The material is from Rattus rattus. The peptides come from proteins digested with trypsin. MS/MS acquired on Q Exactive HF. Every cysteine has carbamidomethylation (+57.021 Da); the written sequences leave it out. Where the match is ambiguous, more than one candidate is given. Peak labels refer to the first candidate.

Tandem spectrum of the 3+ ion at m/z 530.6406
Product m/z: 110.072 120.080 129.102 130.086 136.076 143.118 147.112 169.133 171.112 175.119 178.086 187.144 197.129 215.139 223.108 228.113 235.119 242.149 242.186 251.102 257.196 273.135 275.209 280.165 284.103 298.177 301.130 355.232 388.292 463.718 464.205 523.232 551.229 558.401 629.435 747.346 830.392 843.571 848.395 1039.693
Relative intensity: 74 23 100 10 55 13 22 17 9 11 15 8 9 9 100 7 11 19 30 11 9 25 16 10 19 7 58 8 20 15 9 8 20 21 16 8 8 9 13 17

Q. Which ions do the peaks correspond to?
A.
y1 +K	147.112
y2 +K	275.209
y3 +L	388.292
y5 +GI	558.401
y6 +A	629.435
y8 +TL	843.571
y10 +PV	1039.693
b2 +SY	251.102
b4 +YH	551.229
b6 +PV	747.346
b7 +T	848.395
y1-H2O	129.102
y1-NH3	130.086
y2-H2O	257.196
b7-H2O	830.392
a2	223.108
a4	523.232
int. GI-CO	143.118
int. PV-CO	169.133
int. GI	171.112
int. TL-CO	187.144
int. PV	197.129
int. TL	215.139
int. HP	235.119
int. LAG	242.149
int. LK	242.186
int. YH-CO	273.135
int. PVT-H2O	280.165
int. PVT	298.177
int. YH	301.130
int. LAGI	355.232
imm. H	110.072
imm. Y	136.076

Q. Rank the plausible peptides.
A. SYYHPVTLAGILKK, probability 99%

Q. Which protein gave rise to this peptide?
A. Collagenase 3 (Mmp13, P23097, Rattus norvegicus), residues 40 to 53.

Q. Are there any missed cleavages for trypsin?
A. 1 skipped, after K13.

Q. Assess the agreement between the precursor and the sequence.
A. The mass error is +1.4 ppm, as the calculated m/z is 530.6398.